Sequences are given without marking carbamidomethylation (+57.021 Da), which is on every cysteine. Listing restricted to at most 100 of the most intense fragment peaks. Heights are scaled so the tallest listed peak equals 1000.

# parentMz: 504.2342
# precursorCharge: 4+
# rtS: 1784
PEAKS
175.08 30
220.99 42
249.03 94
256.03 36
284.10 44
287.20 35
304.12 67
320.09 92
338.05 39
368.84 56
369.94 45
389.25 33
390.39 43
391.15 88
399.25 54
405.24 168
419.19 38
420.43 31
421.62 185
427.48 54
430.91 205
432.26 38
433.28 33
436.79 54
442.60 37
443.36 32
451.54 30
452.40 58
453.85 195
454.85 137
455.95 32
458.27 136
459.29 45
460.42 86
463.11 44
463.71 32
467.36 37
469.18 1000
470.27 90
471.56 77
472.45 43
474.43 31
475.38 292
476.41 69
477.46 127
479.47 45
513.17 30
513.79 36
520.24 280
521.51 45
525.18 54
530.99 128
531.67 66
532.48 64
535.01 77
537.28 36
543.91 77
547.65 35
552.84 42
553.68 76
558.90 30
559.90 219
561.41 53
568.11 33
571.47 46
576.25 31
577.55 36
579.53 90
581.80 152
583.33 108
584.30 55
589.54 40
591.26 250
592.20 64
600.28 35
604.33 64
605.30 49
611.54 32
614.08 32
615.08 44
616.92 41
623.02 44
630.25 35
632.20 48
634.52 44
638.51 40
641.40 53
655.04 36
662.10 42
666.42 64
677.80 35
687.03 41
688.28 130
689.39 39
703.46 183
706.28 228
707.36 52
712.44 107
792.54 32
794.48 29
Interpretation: EHAPPREHAPWDADTER
Probability correct: 0.99
Close rivals: none found
Intensity explained: 31%
Backbone bonds with an ion: 9 of 16
Species: Mus musculus
Stretches of unproven order: E1-H2, P4-H8, A9-W11
Assignments: 175.08: y_1; 249.03: b_2-H2O; 304.12: y_2; 320.09: b_3-H2O; 338.05: b_3; 405.24: y_3; 475.38: b_12^3; 520.24: y_4; 530.99: y_9^2; 559.90: y_14^3; 583.33: y_15^3; 591.26: y_5; 592.20: y_5 M+1; 688.28: b_6 or y_6-H2O; 703.46: b_12-H2O^2; 706.28: y_6; 707.36: y_6 M+1; 712.44: b_12^2

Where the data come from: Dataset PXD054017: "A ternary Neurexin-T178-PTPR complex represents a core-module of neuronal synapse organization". Species in the dataset: Mus musculus and Rattus norvegicus. Sample conditions: material: brain membrane fraction; genotype: NRX3 knockout; treatment: affinity purification with anti-NRX3; method: Orbitrap Elite, CID top10. Proteins were cut into peptides with trypsin. The method of fragmentation was CID. Expect fragment mass errors of up to 0.5 m/z.